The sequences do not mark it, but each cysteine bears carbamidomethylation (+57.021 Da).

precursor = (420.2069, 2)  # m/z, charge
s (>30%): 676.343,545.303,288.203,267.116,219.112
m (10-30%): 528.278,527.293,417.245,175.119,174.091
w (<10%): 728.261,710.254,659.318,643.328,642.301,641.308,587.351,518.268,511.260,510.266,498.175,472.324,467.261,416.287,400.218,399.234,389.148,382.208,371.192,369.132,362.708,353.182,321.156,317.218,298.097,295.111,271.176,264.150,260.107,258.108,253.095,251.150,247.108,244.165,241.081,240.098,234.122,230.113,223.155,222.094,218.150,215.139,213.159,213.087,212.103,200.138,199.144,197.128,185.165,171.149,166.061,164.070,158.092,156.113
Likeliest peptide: AFM[Oxidation]GELR (confidence 95%)
Formula: C36H58N10O11S; Theoretical neutral mass: 838.4007 Da; Share of listed intensity explained: 37%; From protein: LysR family transcriptional regulator (ALFOR1_31325, A0A6T9Y6W4); Residues: 283-289
Marked peaks: {"158.092": "y1-17", "175.119": "y1", "219.112": "b2", "271.176": "y2-17", "288.203": "y2", "399.234": "y3-18", "400.218": "y3-17", "417.245": "y3"}

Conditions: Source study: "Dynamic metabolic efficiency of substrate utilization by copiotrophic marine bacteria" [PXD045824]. The study's record names Alteromonas macleodii and Ruegeria pomeroyi DSS-3. Conditions of this sample: strain: DSS-3; material: cells; medium: acetate. Proteins were subjected to digestion with trypsin. Recorded on Orbitrap Fusion.